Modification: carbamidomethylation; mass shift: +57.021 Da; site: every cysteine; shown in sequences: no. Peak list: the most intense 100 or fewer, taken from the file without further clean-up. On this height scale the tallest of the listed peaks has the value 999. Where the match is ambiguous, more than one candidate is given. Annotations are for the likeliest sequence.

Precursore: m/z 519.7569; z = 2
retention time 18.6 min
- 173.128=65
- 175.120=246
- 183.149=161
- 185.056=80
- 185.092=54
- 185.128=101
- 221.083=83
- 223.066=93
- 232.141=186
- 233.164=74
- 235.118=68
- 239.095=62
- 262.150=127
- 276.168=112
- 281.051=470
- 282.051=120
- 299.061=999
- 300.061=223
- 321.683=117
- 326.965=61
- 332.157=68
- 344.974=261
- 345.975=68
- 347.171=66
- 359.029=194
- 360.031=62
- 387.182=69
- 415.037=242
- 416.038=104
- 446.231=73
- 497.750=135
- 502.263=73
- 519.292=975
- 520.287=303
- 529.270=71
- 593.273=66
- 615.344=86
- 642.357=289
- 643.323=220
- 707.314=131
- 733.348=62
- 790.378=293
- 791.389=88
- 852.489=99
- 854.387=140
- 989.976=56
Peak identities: 175.120 = y1 | 232.141 = y2 | 347.171 = y3 | 707.314 = y6 | 854.387 = y7 | 185.128 = b2 | 446.231 = b4 | 593.273 = b5 | 529.270 = y5-CH4SO
First choice: ALFNM[Oxidation]VDGR, 0.99
Mods: oxidation on M5 | Elemental formula: C44H71N13O14S | Calculated monoisotopic mass: 1037.4964 Da | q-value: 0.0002

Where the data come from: The sample was prepared from Mustela nigripes. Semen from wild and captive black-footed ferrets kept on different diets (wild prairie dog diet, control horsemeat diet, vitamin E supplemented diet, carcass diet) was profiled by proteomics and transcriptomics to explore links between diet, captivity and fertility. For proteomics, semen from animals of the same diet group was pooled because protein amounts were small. Recorded for this sample: material: semen (pooled by diet group); method: C18 nanoLC 60 min, Orbitrap Exploris 480, data-dependent acquisition. Protein digestion was performed with trypsin.